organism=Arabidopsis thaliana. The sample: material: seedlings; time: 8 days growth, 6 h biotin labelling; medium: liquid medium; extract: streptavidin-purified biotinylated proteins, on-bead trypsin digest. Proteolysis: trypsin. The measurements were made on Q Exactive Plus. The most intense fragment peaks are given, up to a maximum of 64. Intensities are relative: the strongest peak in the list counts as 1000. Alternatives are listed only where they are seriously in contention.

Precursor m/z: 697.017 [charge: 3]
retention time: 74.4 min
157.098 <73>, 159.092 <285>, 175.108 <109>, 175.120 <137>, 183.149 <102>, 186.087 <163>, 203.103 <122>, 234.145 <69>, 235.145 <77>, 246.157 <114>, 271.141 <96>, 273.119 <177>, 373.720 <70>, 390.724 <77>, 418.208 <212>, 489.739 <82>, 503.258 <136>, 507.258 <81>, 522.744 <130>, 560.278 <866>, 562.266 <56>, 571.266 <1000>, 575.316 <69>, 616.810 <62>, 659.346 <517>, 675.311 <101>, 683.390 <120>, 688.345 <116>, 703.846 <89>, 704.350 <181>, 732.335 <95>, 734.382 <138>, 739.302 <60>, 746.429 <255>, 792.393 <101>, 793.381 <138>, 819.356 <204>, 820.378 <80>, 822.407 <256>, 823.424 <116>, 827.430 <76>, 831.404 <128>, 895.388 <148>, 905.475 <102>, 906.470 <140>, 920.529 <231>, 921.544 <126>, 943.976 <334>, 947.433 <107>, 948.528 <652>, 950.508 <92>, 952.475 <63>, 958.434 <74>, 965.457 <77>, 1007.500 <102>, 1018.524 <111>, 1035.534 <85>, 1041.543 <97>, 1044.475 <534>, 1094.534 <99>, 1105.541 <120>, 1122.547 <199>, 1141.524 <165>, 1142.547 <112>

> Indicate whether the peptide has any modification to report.
No.

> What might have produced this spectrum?
1) TTPNRLPPAPPQSGSSYRY (secure)

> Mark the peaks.
675.311: y5
732.335: y6
819.356: y7
947.433: y8
1044.475: y9
522.744: y9 2+
1141.524: y10
571.266: y10 2+
703.846: y13 2+
943.976: y17 2+
203.103: b2
683.390: b6
390.724: b7 2+
948.528: b9
562.266: y10-H2O 2+
175.108: a2
920.529: a9
273.119: int QSG